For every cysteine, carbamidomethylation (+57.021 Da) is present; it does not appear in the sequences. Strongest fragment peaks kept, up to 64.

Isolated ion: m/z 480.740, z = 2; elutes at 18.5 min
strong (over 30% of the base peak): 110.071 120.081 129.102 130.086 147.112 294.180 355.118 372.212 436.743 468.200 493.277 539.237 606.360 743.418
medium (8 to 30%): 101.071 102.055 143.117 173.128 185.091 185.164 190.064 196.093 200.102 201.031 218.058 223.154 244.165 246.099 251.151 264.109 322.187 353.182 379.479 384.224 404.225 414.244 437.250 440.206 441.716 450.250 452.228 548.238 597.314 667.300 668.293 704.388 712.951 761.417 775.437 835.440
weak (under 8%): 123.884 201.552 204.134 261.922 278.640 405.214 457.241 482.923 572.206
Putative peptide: GCHIAQFK
ID confidence: 99%
Modifications: only the fixed ones
Theoretical neutral mass: 959.4647 Da
Cleavages seen: 7 of 7
Neutral mass: 959.465 Da
Fragment ions: {"y1": 147.11, "y2": 294.18, "y4": 493.28, "y5": 606.36, "y6": 743.42, "y6²⁺": 372.21, "y7²⁺": 452.23, "b2": 218.06, "b3": 355.12, "b4": 468.20, "b5": 539.24, "b6": 667.30, "y1-H2O": 129.10, "y1-NH3": 130.09, "y3-H2O": 404.23, "y3-NH3": 405.21, "a2": 190.06, "a4": 440.21, "AQ internal": 200.10, "HI-CO internal": 223.15, "HI internal": 251.15, "HIA internal": 322.19, "imm(Q)": 101.07, "imm(H)": 110.07, "imm(F)": 120.08}

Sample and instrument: The origin of the sample is Homo sapiens. The protease here was trypsin. Fragmentation method: HCD.